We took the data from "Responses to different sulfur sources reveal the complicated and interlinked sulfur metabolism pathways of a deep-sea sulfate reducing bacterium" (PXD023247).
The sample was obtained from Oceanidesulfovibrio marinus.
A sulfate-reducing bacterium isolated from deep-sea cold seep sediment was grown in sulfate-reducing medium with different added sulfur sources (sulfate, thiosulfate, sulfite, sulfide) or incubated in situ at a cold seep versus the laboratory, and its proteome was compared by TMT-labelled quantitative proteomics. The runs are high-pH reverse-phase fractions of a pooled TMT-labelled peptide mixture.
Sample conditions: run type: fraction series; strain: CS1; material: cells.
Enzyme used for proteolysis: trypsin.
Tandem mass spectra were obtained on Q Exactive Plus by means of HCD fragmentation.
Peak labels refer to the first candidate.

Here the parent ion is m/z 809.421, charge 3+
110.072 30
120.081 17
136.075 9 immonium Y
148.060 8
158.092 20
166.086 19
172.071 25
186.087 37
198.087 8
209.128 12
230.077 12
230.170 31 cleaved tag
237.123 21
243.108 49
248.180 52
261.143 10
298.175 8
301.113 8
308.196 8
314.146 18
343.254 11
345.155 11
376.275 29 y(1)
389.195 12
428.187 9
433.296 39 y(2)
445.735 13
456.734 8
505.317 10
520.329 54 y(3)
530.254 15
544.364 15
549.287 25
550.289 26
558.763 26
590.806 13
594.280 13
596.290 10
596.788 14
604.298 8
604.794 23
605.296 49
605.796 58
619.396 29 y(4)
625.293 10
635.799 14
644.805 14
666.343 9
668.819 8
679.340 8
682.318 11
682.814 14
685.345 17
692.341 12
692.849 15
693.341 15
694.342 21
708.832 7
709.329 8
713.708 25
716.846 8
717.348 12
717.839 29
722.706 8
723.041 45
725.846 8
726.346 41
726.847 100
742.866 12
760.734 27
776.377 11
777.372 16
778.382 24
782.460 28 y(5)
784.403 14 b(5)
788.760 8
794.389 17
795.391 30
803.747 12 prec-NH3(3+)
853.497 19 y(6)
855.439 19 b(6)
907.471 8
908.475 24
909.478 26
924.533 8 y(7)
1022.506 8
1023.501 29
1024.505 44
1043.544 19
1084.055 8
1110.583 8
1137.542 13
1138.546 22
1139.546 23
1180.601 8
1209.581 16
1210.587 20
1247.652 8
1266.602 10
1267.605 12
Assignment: (+229.16)-DNPDLAGM(+15.99)GATLTAAYVSGK(+229.16)
Match confidence: 90%
Share of listed intensity explained: 15%
Bond coverage: 9 of 19